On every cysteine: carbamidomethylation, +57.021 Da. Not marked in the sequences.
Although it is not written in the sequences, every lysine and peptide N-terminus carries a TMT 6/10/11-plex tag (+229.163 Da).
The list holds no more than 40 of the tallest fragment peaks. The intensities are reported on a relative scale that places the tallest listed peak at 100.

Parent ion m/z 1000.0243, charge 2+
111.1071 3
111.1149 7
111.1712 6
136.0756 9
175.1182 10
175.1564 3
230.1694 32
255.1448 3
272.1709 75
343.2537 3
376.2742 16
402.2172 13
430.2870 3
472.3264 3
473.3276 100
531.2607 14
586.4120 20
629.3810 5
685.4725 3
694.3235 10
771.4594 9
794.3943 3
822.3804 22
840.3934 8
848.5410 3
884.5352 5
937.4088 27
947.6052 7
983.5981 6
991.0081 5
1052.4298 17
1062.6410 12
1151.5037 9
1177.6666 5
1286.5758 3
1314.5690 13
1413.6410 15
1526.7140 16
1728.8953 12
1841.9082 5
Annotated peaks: immonium Y at 136.08 | intact tag at 230.17 | y1 at 376.27 | b2 at 402.22 | y2 at 473.33 | b3 at 531.26 | y3 at 586.41 | y4 at 685.47 | b4 at 694.32 | b5 at 822.38 | y5 at 848.54 | b6 at 937.41 | y6 at 947.61 | precursor-H2O^2 at 991.01 | b7 at 1052.43 | y7 at 1062.64 | b8 at 1151.50 | y8 at 1177.67 | a9 at 1286.58 | b9 at 1314.57 | b10 at 1413.64 | b11 at 1526.71
Peptide candidates:
  GDEYQN[Deamidated]DVYVLPK (99%)
Mods: deamidation on N6
Elemental formula: C85[13C]8H141N17[15N]2O29
Precursor mass error: -0.6 ppm
Matched intensity: 69%
Bonds covered: 11 of 12
Order not fixed by the main ion series: G1-D2

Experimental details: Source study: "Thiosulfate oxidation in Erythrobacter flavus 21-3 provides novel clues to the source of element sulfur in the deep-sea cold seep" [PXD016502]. Sample from Qipengyuania flava. Conditions of this sample: strain: 21-3; genome: CP032228; material: cells; genotype: wild type; medium: 2216E marine broth in artificial seawater. Digestion: trypsin. Mass spectrometer Q Exactive Plus, fragmentation HCD.